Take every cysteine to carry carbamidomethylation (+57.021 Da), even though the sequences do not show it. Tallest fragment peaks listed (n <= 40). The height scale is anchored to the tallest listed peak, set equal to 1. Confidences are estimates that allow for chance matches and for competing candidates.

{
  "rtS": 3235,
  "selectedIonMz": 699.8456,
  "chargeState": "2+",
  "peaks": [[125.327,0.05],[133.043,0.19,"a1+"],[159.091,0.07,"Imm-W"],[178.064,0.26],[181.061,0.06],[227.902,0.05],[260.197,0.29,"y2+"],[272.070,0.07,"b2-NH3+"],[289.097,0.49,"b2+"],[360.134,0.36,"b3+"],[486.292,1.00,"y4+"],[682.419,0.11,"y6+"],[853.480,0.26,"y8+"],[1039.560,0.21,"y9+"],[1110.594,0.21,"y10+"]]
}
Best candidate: CQAWGNPVPELK (near certain)
Mods: only the fixed ones; Chemical formula: C62H95N17O18S; Mass error: +0.3 ppm; Bonds covered: 6 of 11; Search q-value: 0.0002; Observed mass: 1397.677 Da; Stretches of unproven order: C1-Q2, G5-N6, P7-V8, P9-E10, L11-K12

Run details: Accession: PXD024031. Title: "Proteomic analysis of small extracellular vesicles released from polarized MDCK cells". The sample was prepared from Canis lupus familiaris. Digest: trypsin. MS instrument: Q Exactive.